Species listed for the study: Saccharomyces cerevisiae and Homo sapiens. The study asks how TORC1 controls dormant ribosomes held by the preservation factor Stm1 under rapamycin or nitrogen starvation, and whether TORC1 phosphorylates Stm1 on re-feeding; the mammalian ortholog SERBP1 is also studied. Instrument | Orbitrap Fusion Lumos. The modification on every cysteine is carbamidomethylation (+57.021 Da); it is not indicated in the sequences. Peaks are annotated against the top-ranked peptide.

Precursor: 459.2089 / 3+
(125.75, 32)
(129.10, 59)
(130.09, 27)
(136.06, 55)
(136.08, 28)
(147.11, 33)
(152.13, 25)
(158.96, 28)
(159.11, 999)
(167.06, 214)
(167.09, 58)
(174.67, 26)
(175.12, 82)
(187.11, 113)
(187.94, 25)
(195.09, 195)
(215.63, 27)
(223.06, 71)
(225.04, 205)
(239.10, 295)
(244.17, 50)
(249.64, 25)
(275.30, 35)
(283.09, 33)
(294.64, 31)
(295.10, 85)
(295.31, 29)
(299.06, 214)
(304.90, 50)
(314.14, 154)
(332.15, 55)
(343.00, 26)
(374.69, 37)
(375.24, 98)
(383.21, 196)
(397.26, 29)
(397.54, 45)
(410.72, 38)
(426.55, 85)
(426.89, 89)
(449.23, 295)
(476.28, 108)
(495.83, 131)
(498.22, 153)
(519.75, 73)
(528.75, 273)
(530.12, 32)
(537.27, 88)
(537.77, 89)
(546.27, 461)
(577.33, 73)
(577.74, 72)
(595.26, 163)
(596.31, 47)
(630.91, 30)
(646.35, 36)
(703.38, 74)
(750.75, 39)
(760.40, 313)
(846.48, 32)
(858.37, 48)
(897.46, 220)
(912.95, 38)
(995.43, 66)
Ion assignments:
159.11: a2
167.09: int GH-CO
175.12: y1
187.11: b2
195.09: int GH
332.15: int GHH
375.24: y3
426.55: parent-H3PO4+++
426.89: parent-H3PO4+++ isotope
449.23: y9-H3PO4++
476.28: y4
498.22: y9++
546.27: y11-H3PO4++
577.33: y5
595.26: y11++
646.35: y6-H3PO4
703.38: y7-H3PO4
760.40: y8-H3PO4
858.37: y8
897.46: y9-H3PO4
995.43: y9
Suggested sequence: SVGHHGGS[Phospho]TTSLR (confidence 0.95)
Calculated monoisotopic mass: 1374.6041 Da
Share of listed intensity explained: 54%
Bond coverage: 7 of 12
Observed mass: 1374.605 Da
Residues the ladder does not order: S1-V2, G3-H4, G6-S8, S11-L12